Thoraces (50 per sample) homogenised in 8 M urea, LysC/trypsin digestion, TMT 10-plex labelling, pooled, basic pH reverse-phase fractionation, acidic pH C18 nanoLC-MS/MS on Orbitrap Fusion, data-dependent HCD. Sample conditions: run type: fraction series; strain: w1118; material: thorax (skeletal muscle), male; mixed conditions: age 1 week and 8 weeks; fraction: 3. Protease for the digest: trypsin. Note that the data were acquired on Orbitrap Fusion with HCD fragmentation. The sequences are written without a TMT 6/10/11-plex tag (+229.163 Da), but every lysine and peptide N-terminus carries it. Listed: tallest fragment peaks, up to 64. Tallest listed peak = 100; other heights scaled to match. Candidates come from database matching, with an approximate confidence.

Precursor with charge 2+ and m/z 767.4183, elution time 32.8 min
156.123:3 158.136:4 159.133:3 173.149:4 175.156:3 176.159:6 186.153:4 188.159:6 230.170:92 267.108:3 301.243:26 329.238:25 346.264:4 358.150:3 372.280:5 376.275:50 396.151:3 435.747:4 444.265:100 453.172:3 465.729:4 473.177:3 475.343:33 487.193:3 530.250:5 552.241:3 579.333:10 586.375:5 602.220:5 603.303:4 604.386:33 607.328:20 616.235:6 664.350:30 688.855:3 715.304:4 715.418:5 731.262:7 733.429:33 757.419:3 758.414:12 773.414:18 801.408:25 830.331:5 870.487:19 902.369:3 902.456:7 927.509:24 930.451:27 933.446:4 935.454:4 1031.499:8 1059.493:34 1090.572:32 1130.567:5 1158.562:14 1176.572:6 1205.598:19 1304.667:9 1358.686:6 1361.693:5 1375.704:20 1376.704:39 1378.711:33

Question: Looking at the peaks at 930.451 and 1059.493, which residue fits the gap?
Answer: Measured gap 129.042 versus residue mass 129.043: a match to glutamate (E).

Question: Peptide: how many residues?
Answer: Residues: 9.

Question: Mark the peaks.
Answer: tag ion 230.170 | int. HE 267.108 | a1+ 301.243 | b1+ 329.238 | int. YGH 358.150 | y1+ 376.275 | int. HEE 396.151 | y5++ 435.747 | b2+ 444.265 | int. GHEE 453.172 | b6++ 465.729 | int. DYGH 473.177 | y2+ 475.343 | int. YGHE 487.193 | b7++ 530.250 | a3+ 579.333 | y3-H2O+ 586.375 | y8++ 603.303 | y3+ 604.386 | b3+ 607.328 | b4+ 664.350 | y4-H2O+ 715.418 | y4+ 733.429 | parent-H2O++ 758.414 | a5+ 773.414 | b5+ 801.408 | y5+ 870.487 | a6+ 902.456 | y6+ 927.509 | b6+ 930.451 | a7+ 1031.499 | b7+ 1059.493 | y7+ 1090.572 | a8+ 1130.567 | b8+ 1158.562 | y8+ 1205.598

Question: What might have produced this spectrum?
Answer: VDYGHEEVK
ID confidence: secure, 99%
Other possibilities: none in contention

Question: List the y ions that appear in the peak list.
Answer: y1, y2, y3, y4, y5, y6, y7 and y8.